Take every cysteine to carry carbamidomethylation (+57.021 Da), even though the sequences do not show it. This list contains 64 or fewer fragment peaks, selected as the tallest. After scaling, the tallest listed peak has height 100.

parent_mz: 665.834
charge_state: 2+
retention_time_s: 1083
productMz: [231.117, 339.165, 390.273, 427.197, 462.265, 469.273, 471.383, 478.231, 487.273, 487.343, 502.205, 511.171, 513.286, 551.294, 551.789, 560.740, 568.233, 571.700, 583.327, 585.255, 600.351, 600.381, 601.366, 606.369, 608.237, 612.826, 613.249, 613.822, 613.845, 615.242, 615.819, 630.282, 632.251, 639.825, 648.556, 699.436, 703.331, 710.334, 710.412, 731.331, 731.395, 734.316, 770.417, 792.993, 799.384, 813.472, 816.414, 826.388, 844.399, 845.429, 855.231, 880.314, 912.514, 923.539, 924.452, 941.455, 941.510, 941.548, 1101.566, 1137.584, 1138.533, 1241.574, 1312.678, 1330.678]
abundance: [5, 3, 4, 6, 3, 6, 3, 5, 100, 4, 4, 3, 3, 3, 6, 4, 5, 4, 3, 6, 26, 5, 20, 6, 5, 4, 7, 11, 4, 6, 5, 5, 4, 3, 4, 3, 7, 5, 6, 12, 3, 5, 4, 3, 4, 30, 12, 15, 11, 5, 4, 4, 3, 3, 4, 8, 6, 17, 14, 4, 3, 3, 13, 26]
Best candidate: TQCQNVLPSQR - 0.99
Mods: only the fixed ones
Chemical formula: C53H91N19O19S
Monoisotopic mass: 1329.6459 Da
Share of listed intensity explained: 46%
Observed mass: 1329.653 Da
Peak identities:
- 487.273: y4
- 813.472: y7
- 600.351: y5
- 826.388: b7-H2O
- 1101.566: y9
- 731.331: b6
- 816.414: a7
- 844.399: b7
- 941.455: b8
- 941.510: y8
- 632.251: b5
- 583.327: y5-NH3
- 462.265: y8-H2O++
- 1138.533: b10-H2O

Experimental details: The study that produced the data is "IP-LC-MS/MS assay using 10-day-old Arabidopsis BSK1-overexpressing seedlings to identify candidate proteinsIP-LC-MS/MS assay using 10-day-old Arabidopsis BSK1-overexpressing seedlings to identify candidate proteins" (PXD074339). Species sampled: Arabidopsis thaliana. Conditions of this sample: material: seedlings; time: 10 days; extract: anti-GFP immunoprecipitation. The protein sample was treated with trypsin for digestion. Instrument and fragmentation method: timsTOF Pro, CID.